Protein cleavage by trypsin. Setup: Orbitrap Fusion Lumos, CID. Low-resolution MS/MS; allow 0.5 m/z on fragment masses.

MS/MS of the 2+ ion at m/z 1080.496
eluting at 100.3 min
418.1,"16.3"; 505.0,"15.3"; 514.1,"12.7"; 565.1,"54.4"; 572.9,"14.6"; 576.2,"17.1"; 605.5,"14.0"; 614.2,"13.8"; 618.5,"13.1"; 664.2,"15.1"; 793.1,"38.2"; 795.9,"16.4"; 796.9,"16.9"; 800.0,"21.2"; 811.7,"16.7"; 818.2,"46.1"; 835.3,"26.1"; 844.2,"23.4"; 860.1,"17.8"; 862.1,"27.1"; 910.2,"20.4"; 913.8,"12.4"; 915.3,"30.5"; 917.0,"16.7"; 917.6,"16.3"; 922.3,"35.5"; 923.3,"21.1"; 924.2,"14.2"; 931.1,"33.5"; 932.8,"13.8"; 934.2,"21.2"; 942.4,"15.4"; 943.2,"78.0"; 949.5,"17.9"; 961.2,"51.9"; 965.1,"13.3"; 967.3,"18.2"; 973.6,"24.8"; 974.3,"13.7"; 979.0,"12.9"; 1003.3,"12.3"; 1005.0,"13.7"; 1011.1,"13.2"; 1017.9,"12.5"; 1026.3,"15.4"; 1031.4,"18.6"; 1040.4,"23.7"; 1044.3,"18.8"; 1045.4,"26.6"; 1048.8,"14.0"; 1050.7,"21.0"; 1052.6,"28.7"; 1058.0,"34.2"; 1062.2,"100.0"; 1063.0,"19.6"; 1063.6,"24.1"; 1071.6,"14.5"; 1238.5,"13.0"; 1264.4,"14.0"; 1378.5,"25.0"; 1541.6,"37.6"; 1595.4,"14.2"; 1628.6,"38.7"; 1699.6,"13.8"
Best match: LAEFASYNDNLEEVFENR
Assignment confidence: 0.99
Modified residues: none; Calculated mass: 2158.9807 Da; Explained intensity: 22%; Bond coverage: 9 of 17; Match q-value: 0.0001; Neutral mass: 2158.977 Da; Order taken from the database: L1-F4, D9-L11, E16-R18
Marked peaks:
y3: 418.1
b5-H2O: 514.1
y4: 565.1
y5: 664.2
y7: 922.3
y7 iso1: 923.3
p-H2O 2+: 1071.6
b11: 1238.5
y10: 1264.4
y11: 1378.5
y12: 1541.6
b14: 1595.4
y13: 1628.6
y14: 1699.6